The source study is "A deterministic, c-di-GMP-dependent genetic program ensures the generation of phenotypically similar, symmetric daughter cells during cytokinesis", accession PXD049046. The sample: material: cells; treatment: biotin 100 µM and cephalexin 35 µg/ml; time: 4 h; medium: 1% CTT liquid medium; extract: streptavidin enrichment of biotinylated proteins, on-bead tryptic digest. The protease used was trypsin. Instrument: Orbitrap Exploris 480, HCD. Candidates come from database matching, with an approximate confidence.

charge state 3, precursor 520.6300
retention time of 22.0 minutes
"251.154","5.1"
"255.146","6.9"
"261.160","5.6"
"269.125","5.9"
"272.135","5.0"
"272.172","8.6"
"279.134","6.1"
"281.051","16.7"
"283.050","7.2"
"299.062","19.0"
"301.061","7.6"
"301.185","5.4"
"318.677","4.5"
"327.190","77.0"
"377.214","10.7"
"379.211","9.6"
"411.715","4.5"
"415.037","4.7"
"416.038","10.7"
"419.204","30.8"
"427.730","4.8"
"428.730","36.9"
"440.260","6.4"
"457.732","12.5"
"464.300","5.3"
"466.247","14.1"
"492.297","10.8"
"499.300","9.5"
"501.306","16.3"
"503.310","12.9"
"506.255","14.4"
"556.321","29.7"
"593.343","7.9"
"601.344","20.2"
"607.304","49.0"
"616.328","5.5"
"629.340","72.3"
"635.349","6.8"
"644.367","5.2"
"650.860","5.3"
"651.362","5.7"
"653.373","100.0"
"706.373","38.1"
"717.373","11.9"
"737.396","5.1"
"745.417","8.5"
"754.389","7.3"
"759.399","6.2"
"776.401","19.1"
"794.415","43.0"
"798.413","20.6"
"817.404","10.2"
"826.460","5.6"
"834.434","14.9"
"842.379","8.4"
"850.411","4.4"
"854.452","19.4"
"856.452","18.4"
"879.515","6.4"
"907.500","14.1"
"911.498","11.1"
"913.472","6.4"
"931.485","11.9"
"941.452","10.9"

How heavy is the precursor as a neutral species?
Evaluating 3 × (m/z − 1.00728) gives 1558.868 Da.

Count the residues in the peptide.
The peptide is 16 residues long.

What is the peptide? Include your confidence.
GLAHITGSGIPGNLPR (prob. 90%)

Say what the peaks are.
- y6, 653.373
- y6²⁺, 327.190
- b9, 794.415
- y5, 556.321
- b9-H2O, 776.401
- b10, 907.500
- b5, 492.297
- b4, 379.211
- y4, 499.300
- y2, 272.172
- b6, 593.343
- y2-NH3, 255.146
- int. PGN, 269.125
- y13-H2O²⁺ isotope, 651.362
- a5, 464.300
- y13-H2O²⁺, 650.860
- b8, 737.396
- y6-NH3²⁺, 318.677

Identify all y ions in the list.
y2, y4, y5 and y6.

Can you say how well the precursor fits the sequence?
The m/z should be 520.6266 in theory, so the error is +6.5 ppm.

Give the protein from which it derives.
Phosphoribosylformylglycinamidine cyclo-ligase (purM, Q1D8V5), residues 243 to 258.